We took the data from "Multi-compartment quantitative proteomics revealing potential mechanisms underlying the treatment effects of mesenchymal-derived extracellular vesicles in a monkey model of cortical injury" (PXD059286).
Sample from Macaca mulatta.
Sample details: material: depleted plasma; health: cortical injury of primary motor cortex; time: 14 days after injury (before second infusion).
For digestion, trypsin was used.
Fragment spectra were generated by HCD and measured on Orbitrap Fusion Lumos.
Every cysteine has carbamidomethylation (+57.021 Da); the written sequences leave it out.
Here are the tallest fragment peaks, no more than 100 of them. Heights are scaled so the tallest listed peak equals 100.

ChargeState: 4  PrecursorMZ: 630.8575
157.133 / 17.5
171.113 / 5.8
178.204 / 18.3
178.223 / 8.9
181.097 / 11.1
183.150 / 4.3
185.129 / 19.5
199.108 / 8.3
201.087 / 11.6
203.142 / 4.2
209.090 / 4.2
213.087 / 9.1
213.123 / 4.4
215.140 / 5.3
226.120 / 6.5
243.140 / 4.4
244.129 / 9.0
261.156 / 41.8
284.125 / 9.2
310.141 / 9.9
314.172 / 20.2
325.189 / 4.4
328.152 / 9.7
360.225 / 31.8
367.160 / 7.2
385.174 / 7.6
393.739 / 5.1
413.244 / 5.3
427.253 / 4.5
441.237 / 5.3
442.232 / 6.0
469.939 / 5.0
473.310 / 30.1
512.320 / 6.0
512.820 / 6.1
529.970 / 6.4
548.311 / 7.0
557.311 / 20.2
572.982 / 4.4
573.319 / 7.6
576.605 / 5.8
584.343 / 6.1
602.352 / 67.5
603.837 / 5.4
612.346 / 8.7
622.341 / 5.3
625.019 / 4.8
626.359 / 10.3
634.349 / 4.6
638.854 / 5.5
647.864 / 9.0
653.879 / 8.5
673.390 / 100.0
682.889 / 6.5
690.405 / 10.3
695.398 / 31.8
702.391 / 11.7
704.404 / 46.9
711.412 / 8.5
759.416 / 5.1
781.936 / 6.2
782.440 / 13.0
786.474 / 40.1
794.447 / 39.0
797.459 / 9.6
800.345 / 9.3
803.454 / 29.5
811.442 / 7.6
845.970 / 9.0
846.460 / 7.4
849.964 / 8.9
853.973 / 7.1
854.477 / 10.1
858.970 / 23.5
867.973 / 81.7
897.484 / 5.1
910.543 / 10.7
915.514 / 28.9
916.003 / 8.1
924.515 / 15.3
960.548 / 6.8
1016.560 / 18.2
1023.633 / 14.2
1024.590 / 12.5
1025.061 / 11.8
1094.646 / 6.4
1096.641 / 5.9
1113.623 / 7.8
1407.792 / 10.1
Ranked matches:
#1 LAEQLRAKLPDATPTELAELVNK (confidence 99%)
Mods: none | Monoisotopic mass: 2519.3959 Da | Matched intensity: 75% | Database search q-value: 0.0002 | Organism: Macaca mulatta | Neutral mass: 2519.401 Da | Order taken from the database: L1-A2, L5-R6, A7-K8, P10-A12, N22-K23
Peak labels:
261.156	y2
360.225	y3
473.310	y4
602.352	y5
673.390	y6
786.474	y7
393.739	y7++
915.514	y8
1016.560	y9
1113.623	y10
557.311	y10++
185.129	b2
314.172	b3
442.232	b4
711.412	b6
910.543	b8
1023.633	b9
512.320	b9++
653.879	b12++
1407.792	b13
704.404	b13++
469.939	b13+++
803.454	b15++
867.973	b16++
924.515	b17++
244.129	y2-NH3
584.343	y5-H2O
548.311	y10-H2O++
634.349	y12-H2O++
695.398	b13-H2O++
794.447	b15-H2O++
858.970	b16-H2O++
916.003	b17-NH3++
157.133	a2
626.359	prec-H2O++++
171.113	int(TP-CO)
181.097	int(TP-H2O)
199.108	int(TP)
201.087	int(AE)
213.087	int(PD)
284.125	int(PDA)
310.141	int(PTE-H2O)
328.152	int(PTE)
385.174	int(PDAT)
427.253	int(LAEL)
441.237	int(PTEL)
512.820	b9++ M+1